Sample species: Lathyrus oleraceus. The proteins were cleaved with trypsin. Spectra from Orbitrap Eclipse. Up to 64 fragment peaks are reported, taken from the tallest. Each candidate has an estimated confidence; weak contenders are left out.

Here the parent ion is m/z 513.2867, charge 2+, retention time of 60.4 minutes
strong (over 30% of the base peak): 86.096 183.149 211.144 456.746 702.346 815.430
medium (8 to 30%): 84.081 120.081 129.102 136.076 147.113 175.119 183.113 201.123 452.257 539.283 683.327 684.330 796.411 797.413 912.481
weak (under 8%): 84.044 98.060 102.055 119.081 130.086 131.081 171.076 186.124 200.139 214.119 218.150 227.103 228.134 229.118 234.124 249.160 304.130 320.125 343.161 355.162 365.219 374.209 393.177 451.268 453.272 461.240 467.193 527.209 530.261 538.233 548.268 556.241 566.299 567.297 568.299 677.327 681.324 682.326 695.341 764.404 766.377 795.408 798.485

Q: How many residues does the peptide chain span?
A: 9 residues long.

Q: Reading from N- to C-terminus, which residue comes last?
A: The residue is lysine (K).

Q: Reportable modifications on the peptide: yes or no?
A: No modification to report.

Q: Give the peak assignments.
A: y1 = 147.113; y2 = 218.150; y3 = 365.219; y5 = 539.283; y6 = 702.346; y7 = 815.430; y8 = 912.481; y8^2 = 456.746; b2 = 211.144; y1-18 = 129.102; y1-17 = 130.086; y2-18 = 200.139; y2-17 = 201.123; y6-18 = 684.330; y6-17^2 = 343.161; y7-18 = 797.413; a2 = 183.149; int(PIY) = 374.209; int(SSFA) = 393.177; int(PIYS) = 461.240; int(PIYSS) = 548.268; int(PIYSSF) = 695.341; immonium K-17 = 84.081; immonium L/I = 86.096; immonium F = 120.081; immonium Y = 136.076

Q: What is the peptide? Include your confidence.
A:
- LPIYSSFAK: secure

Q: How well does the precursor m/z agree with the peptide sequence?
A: The calculated m/z equals 513.2869; accordingly, the error equals -0.5 ppm.

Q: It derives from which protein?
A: Protein root UVB sensitive 2 (KIW84_032055, A0A9D5B1Q2, Pisum sativum), residues 185 to 193.

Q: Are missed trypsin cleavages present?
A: The peptide contains none.